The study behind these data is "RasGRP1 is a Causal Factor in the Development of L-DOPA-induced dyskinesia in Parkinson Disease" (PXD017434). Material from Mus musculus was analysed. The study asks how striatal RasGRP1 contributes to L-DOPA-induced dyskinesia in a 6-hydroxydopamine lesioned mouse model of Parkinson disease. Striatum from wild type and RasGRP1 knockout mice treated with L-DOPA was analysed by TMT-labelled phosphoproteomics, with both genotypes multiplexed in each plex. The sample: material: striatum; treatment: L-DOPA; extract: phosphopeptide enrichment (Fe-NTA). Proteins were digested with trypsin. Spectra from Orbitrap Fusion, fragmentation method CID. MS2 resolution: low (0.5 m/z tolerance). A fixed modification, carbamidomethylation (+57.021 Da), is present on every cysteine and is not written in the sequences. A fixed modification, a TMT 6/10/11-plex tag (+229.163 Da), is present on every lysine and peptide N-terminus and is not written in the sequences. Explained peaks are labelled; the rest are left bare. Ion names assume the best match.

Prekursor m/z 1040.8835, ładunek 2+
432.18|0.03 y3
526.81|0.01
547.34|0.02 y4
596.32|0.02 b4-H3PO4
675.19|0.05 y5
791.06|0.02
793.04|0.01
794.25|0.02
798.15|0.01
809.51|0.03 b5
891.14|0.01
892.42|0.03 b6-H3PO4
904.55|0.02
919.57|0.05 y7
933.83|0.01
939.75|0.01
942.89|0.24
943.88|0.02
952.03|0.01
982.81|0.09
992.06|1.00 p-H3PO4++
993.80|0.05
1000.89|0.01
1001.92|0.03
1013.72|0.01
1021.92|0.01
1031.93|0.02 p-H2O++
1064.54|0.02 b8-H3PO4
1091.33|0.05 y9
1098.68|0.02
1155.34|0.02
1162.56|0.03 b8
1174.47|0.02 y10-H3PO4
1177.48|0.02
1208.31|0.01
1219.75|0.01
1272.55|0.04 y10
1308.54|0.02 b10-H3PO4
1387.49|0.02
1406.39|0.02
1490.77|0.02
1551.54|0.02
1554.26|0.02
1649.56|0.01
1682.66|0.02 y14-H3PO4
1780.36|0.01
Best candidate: APES(+79.97)DT(+79.97)GDEDQDQER, probability 99%
Modified residues: phosphorylation on S4 and phosphorylation on T6; Calculated monoisotopic mass: 2079.7510 Da; Precursor mass error: +0.7 ppm; From protein: Erythrocyte membrane protein band 4.1 like 1 (Epb41l1, E9PV14); Protein's organism: Mus musculus; Measured neutral mass: 2079.752 Da; Residues the ladder does not order: A1-D5, G7-D8, E9-D10, Q13-R15